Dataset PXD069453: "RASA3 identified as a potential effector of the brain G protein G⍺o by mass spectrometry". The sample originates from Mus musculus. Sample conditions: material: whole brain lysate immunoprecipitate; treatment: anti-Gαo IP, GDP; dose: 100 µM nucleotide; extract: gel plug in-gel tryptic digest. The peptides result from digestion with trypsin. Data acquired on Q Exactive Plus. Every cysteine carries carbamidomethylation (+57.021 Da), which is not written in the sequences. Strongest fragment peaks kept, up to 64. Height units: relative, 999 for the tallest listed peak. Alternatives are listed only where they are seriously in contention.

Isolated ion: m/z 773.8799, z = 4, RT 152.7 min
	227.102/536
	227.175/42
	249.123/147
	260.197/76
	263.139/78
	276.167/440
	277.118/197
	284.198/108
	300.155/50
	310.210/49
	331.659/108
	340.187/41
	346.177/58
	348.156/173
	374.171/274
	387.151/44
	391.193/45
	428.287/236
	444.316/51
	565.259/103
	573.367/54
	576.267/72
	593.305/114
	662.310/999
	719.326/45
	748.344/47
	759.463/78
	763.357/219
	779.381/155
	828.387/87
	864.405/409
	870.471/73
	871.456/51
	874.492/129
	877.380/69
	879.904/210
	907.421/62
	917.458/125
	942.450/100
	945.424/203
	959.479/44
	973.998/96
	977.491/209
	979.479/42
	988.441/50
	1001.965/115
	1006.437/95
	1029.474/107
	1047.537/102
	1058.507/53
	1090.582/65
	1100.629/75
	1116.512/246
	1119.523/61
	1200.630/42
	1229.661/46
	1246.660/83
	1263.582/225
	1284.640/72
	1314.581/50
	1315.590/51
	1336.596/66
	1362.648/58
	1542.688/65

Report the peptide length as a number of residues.
It has 27 residues.

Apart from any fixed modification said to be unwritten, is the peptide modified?
No, nothing to report.

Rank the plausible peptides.
FEALDIEKAEHMETNMLILTTPSSDTR, firm

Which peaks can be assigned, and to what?
276.167 is y2, 391.193 is y3, 565.259 is y5, 662.310 is y6, 331.659 is y6^2+, 763.357 is y7, 864.405 is y8, 977.491 is y9, 1090.582 is y10, 277.118 is b2, 348.156 is b3, 576.267 is b5, 879.904 is b15^2+, 945.424 is b16^2+, 1001.965 is b17^2+, 1058.507 is b18^2+, 374.171 is y3-NH3, 959.479 is y9-H2O, 249.123 is a2, 227.175 is internal LI, 300.155 is internal ALD, 387.151 is internal PSSD

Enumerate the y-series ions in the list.
y2, y3, y5, y6, y7, y8, y9 and y10.

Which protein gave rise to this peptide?
Myosin phosphatase Rho-interacting protein (Mprip, P97434), residues 307 to 333; the same sequence is also encoded elsewhere (other genes: 2).